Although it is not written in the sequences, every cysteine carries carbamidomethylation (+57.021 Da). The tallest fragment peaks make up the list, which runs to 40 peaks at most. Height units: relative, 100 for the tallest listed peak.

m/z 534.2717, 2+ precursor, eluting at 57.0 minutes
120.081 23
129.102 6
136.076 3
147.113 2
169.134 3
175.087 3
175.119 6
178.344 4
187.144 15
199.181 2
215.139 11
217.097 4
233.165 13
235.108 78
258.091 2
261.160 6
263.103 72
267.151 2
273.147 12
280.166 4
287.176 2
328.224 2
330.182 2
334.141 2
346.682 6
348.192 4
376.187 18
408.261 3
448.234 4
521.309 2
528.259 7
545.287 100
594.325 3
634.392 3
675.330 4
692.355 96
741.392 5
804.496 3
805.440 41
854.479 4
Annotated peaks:
175.119  y1
448.234  y3
545.287  y4
273.147  y4(2+)
692.355  y5
346.682  y5(2+)
805.440  y6
263.103  b2
376.187  b3
528.259  y4-17
675.330  y5-17
235.108  a2
348.192  a3
233.165  int(FI-28)
258.091  int(PC)
261.160  int(FI)
120.081  immonium F
Likeliest peptide: DFIFPCLR
Estimated confidence: 0.99
Formula: C50H74N12O12S
Calculated monoisotopic mass: 1066.5270 Da
Backbone bonds with an ion: 5 of 7
Precursor neutral mass: 1066.529 Da

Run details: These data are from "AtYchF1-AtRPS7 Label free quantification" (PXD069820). The biological material was derived from Arabidopsis thaliana. Conditions of this sample: material: whole seedlings; time: 11 days old. The enzyme used for digestion was trypsin. Recorded with HCD fragmentation (instrument: Orbitrap Fusion Lumos).